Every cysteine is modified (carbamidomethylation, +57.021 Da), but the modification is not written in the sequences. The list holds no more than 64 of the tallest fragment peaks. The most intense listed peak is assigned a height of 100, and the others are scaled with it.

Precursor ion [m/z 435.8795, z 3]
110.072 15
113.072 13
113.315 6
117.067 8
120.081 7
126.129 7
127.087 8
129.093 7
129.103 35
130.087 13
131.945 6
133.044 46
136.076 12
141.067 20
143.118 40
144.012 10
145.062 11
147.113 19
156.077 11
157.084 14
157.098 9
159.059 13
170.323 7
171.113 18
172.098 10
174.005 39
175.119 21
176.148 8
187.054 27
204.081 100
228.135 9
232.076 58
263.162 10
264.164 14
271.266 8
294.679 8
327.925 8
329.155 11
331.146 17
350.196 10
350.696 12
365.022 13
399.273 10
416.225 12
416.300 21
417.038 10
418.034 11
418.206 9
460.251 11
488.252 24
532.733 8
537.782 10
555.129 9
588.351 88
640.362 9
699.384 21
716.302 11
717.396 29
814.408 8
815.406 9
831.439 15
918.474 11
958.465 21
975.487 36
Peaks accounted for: 117.067: internal GS-28, 129.103: y1-18, 130.087: y1-17, 133.044: a1, 143.118: internal AV-28, 145.062: internal GS, 147.113: y1, 157.098: internal VG, 171.113: internal AV, 204.081: a2, 228.135: internal AVG, 232.076: b2, 294.679: y5^2+, 331.146: b3, 350.196: y6-18^2+, 399.273: y3-17, 416.225: y7^2+, 416.300: y3, 488.252: y9^2+, 537.782: y10^2+, 588.351: y5, 699.384: y6-18, 717.396: y6, 814.408: y7-17, 831.439: y7, 918.474: y8, 958.465: y9-17, 975.487: y9
Ranked matches:
* CAVGSNEGDRIK (prob. 99%)
Chemical formula: C51H88N18O20S; Theoretical neutral mass: 1304.6143 Da; Error: +1.8 ppm; Backbone bonds with an ion: 8 of 11; From protein: Subtilisin-like protease SBT1.6 (SBT1.6, O49607); Residues: 443-454; Neutral mass: 1304.617 Da

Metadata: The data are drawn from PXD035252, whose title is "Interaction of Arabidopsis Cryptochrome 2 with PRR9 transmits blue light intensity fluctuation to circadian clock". Source organism: Arabidopsis thaliana. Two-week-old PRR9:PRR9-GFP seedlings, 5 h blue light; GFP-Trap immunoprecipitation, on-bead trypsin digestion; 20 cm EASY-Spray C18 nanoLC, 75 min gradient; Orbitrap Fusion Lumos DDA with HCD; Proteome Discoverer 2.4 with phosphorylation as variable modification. Conditions of this sample: genotype: PRR9:PRR9-GFP transgenic; material: seedlings; treatment: blue light 40 µmol m-2 s-1; time: 5 h blue light from ZT0 (ZT5); medium: MS medium with 3% sucrose; extract: GFP-Trap immunoprecipitation of PRR9-GFP, on-bead trypsin digest. Enzymatic digestion was performed using trypsin. Instrument = Orbitrap Fusion Lumos; fragmentation = HCD.